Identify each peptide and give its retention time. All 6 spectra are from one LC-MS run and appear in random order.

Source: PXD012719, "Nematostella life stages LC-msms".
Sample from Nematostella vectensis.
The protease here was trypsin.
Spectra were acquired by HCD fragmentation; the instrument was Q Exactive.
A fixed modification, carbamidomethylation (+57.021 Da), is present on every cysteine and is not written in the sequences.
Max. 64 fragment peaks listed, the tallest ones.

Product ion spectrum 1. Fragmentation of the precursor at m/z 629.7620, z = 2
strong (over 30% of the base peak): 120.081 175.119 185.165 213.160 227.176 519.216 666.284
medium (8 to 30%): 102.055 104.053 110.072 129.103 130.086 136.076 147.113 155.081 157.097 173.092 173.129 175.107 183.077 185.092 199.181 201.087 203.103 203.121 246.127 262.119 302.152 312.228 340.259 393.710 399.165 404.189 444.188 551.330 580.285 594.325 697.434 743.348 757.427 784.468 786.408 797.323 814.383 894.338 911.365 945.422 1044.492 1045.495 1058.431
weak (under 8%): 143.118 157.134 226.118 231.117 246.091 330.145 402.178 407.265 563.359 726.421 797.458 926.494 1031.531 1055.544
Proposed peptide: EAFNMFDNDR
Confidence in the match: 0.99
What each peak is:
mz,ion
102.055,a1
104.053,imm M
120.081,imm F
173.092,a2
175.119,y1
183.077,b2-18
201.087,b2
246.091,NM internal
262.119,FN internal
330.145,b3-18
399.165,y6^2
404.189,y3
444.188,b4-18
519.216,y4
666.284,y5
797.323,y6
894.338,y7-17
911.365,y7
1058.431,y8
Elution time: 82.3 minutes

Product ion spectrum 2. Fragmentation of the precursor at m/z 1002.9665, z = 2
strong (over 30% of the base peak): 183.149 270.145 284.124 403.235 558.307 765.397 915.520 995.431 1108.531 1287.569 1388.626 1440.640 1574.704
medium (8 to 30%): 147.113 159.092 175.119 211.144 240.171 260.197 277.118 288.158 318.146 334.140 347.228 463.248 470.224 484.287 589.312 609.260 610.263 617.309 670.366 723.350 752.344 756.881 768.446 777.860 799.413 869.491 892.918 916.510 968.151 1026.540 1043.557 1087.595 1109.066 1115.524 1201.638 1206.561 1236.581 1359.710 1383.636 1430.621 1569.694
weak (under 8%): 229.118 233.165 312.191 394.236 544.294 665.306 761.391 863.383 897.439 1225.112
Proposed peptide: YGPIWTGDNMAEWSHLK
Confidence in the match: 0.99
What each peak is:
mz,ion
147.113,y1
159.092,imm W
260.197,y2
318.146,b3
484.287,y4
589.312,a5
617.309,b5
670.366,y5
799.413,y6
892.918,y15^2
1115.524,y9
1287.569,y11
1388.626,y12
1574.704,y13
Elution time: 102.3 minutes

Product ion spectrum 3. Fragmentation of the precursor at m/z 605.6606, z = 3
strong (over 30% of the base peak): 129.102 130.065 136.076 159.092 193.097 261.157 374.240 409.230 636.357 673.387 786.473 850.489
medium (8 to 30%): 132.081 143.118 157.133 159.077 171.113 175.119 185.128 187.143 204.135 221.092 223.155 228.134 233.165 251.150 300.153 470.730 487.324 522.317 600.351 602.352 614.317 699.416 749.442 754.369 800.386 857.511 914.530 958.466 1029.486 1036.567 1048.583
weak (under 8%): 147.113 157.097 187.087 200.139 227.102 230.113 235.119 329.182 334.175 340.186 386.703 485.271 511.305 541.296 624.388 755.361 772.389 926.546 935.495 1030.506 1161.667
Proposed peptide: GLKADEWTGAIADILGGK
Confidence in the match: 0.99
What each peak is:
mz,ion
129.102,y1-18
143.118,a2
147.113,y1
159.092,imm W
171.113,b2
204.135,y2
228.134,LGG internal
230.113,TGA internal
261.157,y3
300.153,IAD internal
374.240,y4
470.730,b9-18^2
485.271,b5
487.324,y5
602.352,y6
614.317,b6
673.387,y7
786.473,y8
800.386,b7
857.511,y9
914.530,y10
958.466,b9
Elution time: 123.7 minutes

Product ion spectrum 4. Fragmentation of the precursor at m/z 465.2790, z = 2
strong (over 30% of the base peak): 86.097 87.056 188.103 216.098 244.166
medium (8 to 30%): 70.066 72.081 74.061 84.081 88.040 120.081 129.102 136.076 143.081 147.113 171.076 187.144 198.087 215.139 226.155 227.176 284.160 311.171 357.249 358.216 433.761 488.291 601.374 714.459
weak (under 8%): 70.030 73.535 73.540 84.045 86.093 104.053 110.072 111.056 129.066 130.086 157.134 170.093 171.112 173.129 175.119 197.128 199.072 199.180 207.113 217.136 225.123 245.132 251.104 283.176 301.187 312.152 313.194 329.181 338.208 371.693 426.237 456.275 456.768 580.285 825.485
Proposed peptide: NTLLMLPK
Confidence in the match: 0.99
What each peak is:
mz,ion
70.066,imm P
74.061,imm T
84.081,imm K-17
86.097,imm L/I
87.056,a1
104.053,imm M
129.102,y1-18
130.086,y1-17
147.113,y1
187.144,TL-28 internal
188.103,a2
197.128,TL-18 internal
198.087,b2-18
199.072,b2-17
199.180,LL-28 internal
215.139,TL internal
216.098,b2
217.136,LM-28 internal
226.155,y2-18
227.176,LL internal
244.166,y2
245.132,LM internal
301.187,y5^2
311.171,b3-18
312.152,b3-17
329.181,b3
357.249,y3
358.216,LLM internal
456.275,precursor-18^2
456.768,precursor-17^2
488.291,y4
601.374,y5
714.459,y6
Elution time: 79.9 minutes

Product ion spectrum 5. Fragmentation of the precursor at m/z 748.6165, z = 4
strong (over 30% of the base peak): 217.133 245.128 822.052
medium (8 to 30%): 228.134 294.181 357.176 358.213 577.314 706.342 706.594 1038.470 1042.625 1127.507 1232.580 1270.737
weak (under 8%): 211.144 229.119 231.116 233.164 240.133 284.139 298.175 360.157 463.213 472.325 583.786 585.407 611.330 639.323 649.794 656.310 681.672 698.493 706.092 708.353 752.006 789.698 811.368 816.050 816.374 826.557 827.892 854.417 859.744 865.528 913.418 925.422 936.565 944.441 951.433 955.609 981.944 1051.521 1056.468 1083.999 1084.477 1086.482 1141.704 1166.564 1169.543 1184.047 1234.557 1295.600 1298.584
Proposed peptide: AVPFIPISGFHGDNMLEKSENMPWFK
Confidence in the match: 0.99
What each peak is:
mz,ion
294.181,y2
298.175,PIS internal
358.213,PFI internal
577.314,y4
583.786,y9^2
639.323,PISGFH internal
706.092,y24^4
706.342,y24^4 iso1
706.594,y24^4 iso2
708.353,y5
752.006,y19^3
789.698,y20^3
822.052,y21^3
859.744,y22^3
913.418,y15^2
951.433,y7
981.944,y16^2
1038.470,y8
1083.999,y18^2
1127.507,y19^2
1166.564,y9
1184.047,y20^2
1232.580,y21^2
1295.600,y10
Elution time: 122.4 minutes

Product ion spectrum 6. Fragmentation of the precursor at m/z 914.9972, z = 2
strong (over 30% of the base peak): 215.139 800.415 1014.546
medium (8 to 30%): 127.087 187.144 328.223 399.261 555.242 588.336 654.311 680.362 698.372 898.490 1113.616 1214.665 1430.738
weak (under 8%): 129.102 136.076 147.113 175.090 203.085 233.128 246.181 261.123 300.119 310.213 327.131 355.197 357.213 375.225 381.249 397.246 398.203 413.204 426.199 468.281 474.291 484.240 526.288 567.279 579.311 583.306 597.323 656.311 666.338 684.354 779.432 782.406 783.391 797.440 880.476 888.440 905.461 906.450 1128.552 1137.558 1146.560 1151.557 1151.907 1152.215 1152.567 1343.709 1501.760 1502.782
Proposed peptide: TILASETVTIPDNVEVK
Confidence in the match: 0.99
What each peak is:
mz,ion
129.102,y1-18
147.113,y1
187.144,a2
215.139,b2
246.181,y2
310.213,b3-18
327.131,PDN internal
328.223,b3
357.213,y3-18
375.225,y3
381.249,b4-18
399.261,b4
426.199,PDNV internal
468.281,b5-18
474.291,y4
555.242,PDNVE internal
588.336,y5
597.323,b6-18
654.311,PDNVEV internal
698.372,b7-18
782.406,y7-18
783.391,y7-17
797.440,b8-18
800.415,y7
898.490,b9-18
1014.546,y9
1113.616,y10
1214.665,y11
1343.709,y12
1430.738,y13
Elution time: 96.1 minutes